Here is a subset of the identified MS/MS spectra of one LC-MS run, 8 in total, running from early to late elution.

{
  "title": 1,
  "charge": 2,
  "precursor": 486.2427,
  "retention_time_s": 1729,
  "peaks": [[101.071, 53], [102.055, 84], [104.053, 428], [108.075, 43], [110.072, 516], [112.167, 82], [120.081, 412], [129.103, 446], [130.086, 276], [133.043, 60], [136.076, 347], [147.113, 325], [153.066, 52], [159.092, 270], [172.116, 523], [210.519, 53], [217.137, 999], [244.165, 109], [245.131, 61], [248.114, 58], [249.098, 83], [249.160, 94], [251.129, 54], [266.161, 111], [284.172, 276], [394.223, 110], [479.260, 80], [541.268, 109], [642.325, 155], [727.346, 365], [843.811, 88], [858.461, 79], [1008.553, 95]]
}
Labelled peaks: y1 at 147.113; y2 at 284.172; y4 at 541.268; y5 at 727.346; b2 at 245.131; y1-H2O at 129.103; y1-NH3 at 130.086; y2-H2O at 266.161; a2 at 217.137; imm Q at 101.071; imm E at 102.055; imm M at 104.053; imm H at 110.072; imm W at 159.092
Candidate: MIWEQHK
Reliability: 0.95
Formula: C44H66N12O11S; Monoisotopic mass: 970.4695 Da

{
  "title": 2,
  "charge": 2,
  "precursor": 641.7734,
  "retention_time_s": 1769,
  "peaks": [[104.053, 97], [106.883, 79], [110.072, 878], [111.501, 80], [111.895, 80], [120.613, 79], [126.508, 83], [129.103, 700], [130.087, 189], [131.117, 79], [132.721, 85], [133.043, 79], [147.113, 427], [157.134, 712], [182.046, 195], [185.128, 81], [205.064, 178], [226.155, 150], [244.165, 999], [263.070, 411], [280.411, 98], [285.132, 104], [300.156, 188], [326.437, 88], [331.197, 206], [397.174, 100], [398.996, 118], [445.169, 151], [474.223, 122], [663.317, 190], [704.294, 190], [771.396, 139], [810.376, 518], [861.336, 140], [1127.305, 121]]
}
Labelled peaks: y1 at 147.113; y2 at 244.165; y3 at 331.197; y6 at 663.317; y7 at 810.376; y8²⁺ at 474.223; b2 at 205.064; y1-H2O at 129.103; y1-NH3 at 130.087; y2-H2O at 226.155; int(HF) at 285.132; imm M at 104.053; imm H at 110.072; imm C(cam) at 133.043
Candidate: M(+15.99)GMHFTAC(+57.02)SPK
Reliability: 0.95
Formula: C53H83N15O16S3; Monoisotopic mass: 1281.5304 Da

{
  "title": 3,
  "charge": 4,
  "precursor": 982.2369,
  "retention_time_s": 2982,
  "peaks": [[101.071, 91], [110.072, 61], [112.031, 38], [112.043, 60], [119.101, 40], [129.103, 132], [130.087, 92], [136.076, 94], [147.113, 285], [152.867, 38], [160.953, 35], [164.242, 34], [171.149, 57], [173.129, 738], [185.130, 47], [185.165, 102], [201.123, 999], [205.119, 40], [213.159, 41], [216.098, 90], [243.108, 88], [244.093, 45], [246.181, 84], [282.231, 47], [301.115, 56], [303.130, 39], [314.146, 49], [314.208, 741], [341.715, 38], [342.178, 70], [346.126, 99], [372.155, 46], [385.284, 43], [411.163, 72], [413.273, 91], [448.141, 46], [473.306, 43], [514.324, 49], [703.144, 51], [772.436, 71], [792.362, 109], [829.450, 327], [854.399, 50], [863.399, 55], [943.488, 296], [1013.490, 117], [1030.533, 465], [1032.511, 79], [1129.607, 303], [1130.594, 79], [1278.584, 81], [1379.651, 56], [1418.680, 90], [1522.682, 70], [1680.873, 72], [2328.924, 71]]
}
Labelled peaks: y1 at 147.113; y2 at 246.181; y3²⁺ at 173.129; y4 at 473.306; y7 at 772.436; y8 at 829.450; y9 at 943.488; y10 at 1030.533; y11 at 1129.607; y17 at 1680.873; b2 at 201.123; b3 at 314.208; b4 at 413.273; b5 at 514.324; y1-H2O at 129.103; y1-NH3 at 130.087; y10-NH3 at 1013.490; int(LA) at 185.130; int(VL-CO) at 185.165; int(VL) at 213.159; int(SQ) at 216.098; int(NQ) at 243.108; int(QD) at 244.093; int(GQD) at 301.115; int(SQS) at 303.130; int(ANQ) at 314.146; int(NQV) at 342.178; int(TDE) at 346.126; int(ADSH) at 411.163; imm Q at 101.071; imm H at 110.072; imm Y at 136.076
Candidate: TVLVTDEYAGQDGASQSLADSHPLGNAVVSNGNANQVVK
Reliability: 0.90
Formula: C165H265N49O62; Monoisotopic mass: 3924.9090 Da

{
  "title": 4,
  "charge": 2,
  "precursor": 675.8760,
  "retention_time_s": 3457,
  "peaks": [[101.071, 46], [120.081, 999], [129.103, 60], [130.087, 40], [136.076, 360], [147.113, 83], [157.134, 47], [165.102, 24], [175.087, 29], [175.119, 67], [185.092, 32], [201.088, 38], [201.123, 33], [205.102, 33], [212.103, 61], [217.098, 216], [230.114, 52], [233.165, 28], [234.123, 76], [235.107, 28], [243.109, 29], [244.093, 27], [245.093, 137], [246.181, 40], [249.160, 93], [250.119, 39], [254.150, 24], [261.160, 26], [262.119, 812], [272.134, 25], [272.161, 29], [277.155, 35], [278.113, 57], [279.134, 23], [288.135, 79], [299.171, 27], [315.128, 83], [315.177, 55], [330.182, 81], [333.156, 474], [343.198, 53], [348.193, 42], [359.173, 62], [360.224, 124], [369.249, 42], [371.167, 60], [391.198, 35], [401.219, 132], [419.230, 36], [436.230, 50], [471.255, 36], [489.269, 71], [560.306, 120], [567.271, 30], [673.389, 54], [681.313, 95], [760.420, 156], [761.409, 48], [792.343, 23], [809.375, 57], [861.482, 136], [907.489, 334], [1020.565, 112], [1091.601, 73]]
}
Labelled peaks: y1 at 147.113; y2 at 246.181; y8 at 861.482; b2 at 230.114; y1-H2O at 129.103; y1-NH3 at 130.087; b2-H2O at 212.103; b3-H2O at 359.173; a1 at 101.071; imm F at 120.081
Candidate: QTFIPSFNLGVK
Reliability: 0.90
Formula: C64H99N15O17; Monoisotopic mass: 1349.7343 Da
Probably co-isolated: FNAIFSLAENVK (2+), giving b2 at 262.119; b3 at 333.156; y3 at 360.224; y4 at 489.269; y5 at 560.306; y6 at 673.389; y7 at 760.420; y8 at 907.489; y9 at 1020.565

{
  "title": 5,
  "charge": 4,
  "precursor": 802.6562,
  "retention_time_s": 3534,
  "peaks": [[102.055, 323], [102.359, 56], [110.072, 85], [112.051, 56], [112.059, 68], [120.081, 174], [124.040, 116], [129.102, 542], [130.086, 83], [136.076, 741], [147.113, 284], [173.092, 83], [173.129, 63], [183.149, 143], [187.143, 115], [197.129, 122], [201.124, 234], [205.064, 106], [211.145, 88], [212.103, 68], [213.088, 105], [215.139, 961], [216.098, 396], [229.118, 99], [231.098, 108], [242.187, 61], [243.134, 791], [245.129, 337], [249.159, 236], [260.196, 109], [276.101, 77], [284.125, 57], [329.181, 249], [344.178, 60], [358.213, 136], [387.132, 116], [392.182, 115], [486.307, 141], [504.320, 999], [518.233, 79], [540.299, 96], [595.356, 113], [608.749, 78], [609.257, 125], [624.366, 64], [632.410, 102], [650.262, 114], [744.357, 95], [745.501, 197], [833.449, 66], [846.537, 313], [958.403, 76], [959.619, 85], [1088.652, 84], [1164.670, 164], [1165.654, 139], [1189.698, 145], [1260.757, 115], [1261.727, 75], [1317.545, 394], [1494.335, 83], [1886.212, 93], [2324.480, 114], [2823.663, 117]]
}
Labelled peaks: y1 at 147.113; y2 at 260.196; y4 at 504.320; y5 at 632.410; y6 at 745.501; y7 at 846.537; y8 at 959.619; y9 at 1088.652; y10 at 1189.698; y10²⁺ at 595.356; y11 at 1260.757; b2 at 243.134; b5 at 518.233; y1-H2O at 129.102; y1-NH3 at 130.086; y2-H2O at 242.187; y4-H2O at 486.307; a2 at 215.139; int(AT) at 173.092; int(PL-CO) at 183.149; int(GM(+15.99)) at 205.064; int(PL) at 211.145; int(ET-H2O) at 213.088; int(ET) at 231.098; int(PF) at 245.129; int(AGM(+15.99)) at 276.101; int(ETL) at 344.178; int(PFI) at 358.213; imm E at 102.055; imm H at 110.072; imm F at 120.081; imm Y at 136.076
Candidate: LEAGM(+15.99)PLYGHEM(+15.99)NEETLATELTLKPFIK
Reliability: 0.90
Formula: C143H227N33O46S2; Monoisotopic mass: 3206.5879 Da

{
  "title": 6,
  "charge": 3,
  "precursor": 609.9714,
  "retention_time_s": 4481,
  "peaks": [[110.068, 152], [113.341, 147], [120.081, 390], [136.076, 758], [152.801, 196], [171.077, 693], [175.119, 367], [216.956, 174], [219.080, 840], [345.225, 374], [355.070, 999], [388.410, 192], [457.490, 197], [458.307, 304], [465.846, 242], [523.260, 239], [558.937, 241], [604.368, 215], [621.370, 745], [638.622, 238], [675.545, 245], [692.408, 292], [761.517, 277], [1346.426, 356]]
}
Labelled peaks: y1 at 175.119; y3 at 345.225; y4 at 458.307; y5 at 621.370; y6 at 692.408; a2 at 219.080; imm F at 120.081; imm Y at 136.076
Candidate: DMTGSTLGPFEAYLIGR
Reliability: 0.90
Formula: C81H126N20O26S; Monoisotopic mass: 1826.8873 Da

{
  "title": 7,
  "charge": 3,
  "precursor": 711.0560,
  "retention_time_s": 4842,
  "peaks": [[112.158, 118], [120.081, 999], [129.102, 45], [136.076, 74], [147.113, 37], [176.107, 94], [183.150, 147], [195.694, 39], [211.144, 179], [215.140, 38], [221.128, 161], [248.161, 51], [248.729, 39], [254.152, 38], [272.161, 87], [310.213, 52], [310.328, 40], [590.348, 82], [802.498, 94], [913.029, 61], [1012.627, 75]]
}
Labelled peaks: y1 at 147.113; y2 at 248.161; y6 at 590.348; y8 at 802.498; y10 at 1012.627; y1-H2O at 129.102; a2 at 221.128; int(PL-CO) at 183.150; int(PL) at 211.144; int(ISA) at 272.161; int(PLV) at 310.213; imm F at 120.081; imm Y at 136.076
Candidate: FTPGYSAFTFPLVISALATK
Reliability: 0.90
Formula: C104H155N21O27; Monoisotopic mass: 2130.1401 Da

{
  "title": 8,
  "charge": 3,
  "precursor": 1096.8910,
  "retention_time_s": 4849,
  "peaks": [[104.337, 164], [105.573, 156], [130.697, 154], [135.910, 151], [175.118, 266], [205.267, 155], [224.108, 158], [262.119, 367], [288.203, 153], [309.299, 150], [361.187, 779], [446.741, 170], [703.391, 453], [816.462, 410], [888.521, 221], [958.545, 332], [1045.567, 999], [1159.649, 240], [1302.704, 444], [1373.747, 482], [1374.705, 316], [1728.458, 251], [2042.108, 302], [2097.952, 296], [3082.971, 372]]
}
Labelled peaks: y1 at 175.118; y2 at 288.203; y6 at 703.391; y7 at 816.462; y9 at 958.545; y10 at 1045.567; y13 at 1302.704; y14 at 1373.747; b2 at 262.119; b3 at 361.187
Candidate: NFVAETASDSPAPGGGSVSALAGSLSAALGQMVIR
Reliability: 0.90
Formula: C140H230N40O49S; Monoisotopic mass: 3287.6456 Da

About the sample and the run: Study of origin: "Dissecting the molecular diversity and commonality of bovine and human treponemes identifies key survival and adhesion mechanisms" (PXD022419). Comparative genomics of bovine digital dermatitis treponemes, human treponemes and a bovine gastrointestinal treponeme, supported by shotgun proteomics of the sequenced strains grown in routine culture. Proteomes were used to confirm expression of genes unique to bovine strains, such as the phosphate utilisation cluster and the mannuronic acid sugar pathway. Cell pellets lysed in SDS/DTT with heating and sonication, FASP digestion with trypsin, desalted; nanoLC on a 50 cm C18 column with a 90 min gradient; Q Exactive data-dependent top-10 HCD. Conditions of this sample: organism: Treponema pedis; material: cell pellet. The peptides result from digestion with trypsin. Source instrument: Q Exactive.